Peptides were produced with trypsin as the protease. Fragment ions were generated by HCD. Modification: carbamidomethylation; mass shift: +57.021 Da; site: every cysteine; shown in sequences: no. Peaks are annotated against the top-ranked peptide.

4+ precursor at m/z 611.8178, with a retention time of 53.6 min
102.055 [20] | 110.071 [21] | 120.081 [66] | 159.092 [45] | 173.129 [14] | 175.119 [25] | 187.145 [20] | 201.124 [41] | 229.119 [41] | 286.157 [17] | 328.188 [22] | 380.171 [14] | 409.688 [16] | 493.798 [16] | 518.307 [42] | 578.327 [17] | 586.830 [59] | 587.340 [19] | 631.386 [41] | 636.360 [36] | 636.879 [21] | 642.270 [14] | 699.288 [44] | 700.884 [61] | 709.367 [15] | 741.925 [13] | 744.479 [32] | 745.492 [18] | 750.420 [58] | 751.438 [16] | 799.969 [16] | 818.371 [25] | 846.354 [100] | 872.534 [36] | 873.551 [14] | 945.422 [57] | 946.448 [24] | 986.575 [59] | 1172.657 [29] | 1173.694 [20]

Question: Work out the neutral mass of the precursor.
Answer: 2443.242 Da, the result of (m/z minus 1.00728) times 4.

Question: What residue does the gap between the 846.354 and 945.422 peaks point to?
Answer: The separation is 99.068, consistent with valine (V) at residue mass 99.068.

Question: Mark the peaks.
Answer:
m/z 102.055: imm(E)
m/z 110.071: imm(H)
m/z 120.081: imm(F)
m/z 159.092: imm(W)
m/z 173.129: LS-28 internal
m/z 175.119: y1
m/z 201.124: LS internal
m/z 229.119: VE internal
m/z 286.157: VW internal
m/z 328.188: VVE internal
m/z 380.171: b3
m/z 493.798: y8(2+)
m/z 518.307: y4
m/z 578.327: y9-17(2+)
m/z 586.830: y9(2+)
m/z 631.386: y5
m/z 636.360: y10(2+)
m/z 642.270: b5
m/z 699.288: b6
m/z 700.884: y11(2+)
m/z 744.479: y6
m/z 750.420: y12(2+)
m/z 799.969: y13(2+)
m/z 846.354: b7
m/z 872.534: y7
m/z 945.422: b8
m/z 986.575: y8
m/z 1172.657: y9

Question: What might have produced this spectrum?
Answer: NQHFDGFVVEVWNQLLSQKR
Match probability: 0.99

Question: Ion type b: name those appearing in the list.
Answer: b3, b5, b6, b7 and b8.

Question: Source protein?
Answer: Chitinase domain-containing protein 1 (CHID1, Q9BWS9), residues 183 to 202.

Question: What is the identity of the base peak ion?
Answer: The ion observed at m/z 846.354 is b7. It represents the first 7 residues (NQHFDGF), charge 1+.